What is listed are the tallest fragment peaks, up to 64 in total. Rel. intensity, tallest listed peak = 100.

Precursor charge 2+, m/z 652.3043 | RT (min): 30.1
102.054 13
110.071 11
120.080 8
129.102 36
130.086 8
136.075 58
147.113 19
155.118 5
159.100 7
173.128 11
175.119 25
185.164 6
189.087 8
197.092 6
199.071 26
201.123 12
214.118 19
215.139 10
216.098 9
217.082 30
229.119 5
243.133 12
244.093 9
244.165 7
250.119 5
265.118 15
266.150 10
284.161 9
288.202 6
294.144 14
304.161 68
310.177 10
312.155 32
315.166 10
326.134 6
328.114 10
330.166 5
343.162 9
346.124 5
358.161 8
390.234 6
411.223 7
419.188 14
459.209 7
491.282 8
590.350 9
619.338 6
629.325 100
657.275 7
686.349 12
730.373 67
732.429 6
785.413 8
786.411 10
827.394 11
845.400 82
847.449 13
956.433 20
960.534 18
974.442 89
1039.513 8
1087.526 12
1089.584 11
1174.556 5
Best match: ESIEDTPIDER, 0.99
Chemical formula: C53H86N14O24 | Calculated monoisotopic mass: 1302.5939 Da | From protein: Protein translocase subunit SecA (secA, A0A0T7APW0) | Species: Prevotella intermedia | Measured neutral mass: 1302.594 Da
Identified fragments:
102.054 13 a1+
110.071 11 ?
120.080 8 ?
129.102 36 ?
130.086 8 ?
136.075 58 ?
147.113 19 ?
155.118 5 ?
159.100 7 ?
173.128 11 int(SI-CO)
175.119 25 y1+
185.164 6 ?
189.087 8 a2+
197.092 6 ?
199.071 26 b2-H2O+
201.123 12 int(SI)
214.118 19 ?
215.139 10 int(IE-CO)
216.098 9 ?
217.082 30 b2+
229.119 5 int(ID)
243.133 12 int(IE)
244.093 9 ?
244.165 7 ?
250.119 5 ?
265.118 15 ?
266.150 10 ?
284.161 9 ?
288.202 6 ?
294.144 14 ?
304.161 68 y2+
310.177 10 ?
312.155 32 b3-H2O+
315.166 10 y5++
326.134 6 ?
328.114 10 int(EDT-H2O)
330.166 5 b3+
343.162 9 ?
346.124 5 int(EDT)
358.161 8 int(IED)
390.234 6 ?
411.223 7 ?
419.188 14 y3+
459.209 7 b4+
491.282 8 ?
590.350 9 ?
619.338 6 ?
629.325 100 y5+
657.275 7 b6-H2O+
686.349 12 ?
730.373 67 y6+
732.429 6 ?
785.413 8 ?
786.411 10 ?
827.394 11 y7-H2O+
845.400 82 y7+
847.449 13 ?
956.433 20 y8-H2O+
960.534 18 ?
974.442 89 y8+
1039.513 8 ?
1087.526 12 y9+
1089.584 11 ?
1174.556 5 y10+
Probably mixed in: VNELDIQTTAAK [z=2] - y1+ 147.113, b2+ 214.118, b3+ 343.162, y4+ 390.234, y5+ 491.282, y6+ 619.338, y7+ 732.429, y8+ 847.449, y9+ 960.534, y10+ 1089.584

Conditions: Sample species: Prevotella intermedia ATCC 25611 = DSM 20706. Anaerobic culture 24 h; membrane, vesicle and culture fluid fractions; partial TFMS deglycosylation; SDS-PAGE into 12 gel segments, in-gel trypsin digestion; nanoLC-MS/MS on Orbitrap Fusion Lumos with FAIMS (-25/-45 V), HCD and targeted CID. The sample: strain: ATCC 25611; medium: brain-heart infusion and tryptic soy broth with hemin, vitamin K and cysteine; time: 24 h growth. The proteins were cleaved with trypsin. Tandem mass spectra were obtained on Orbitrap Fusion Lumos.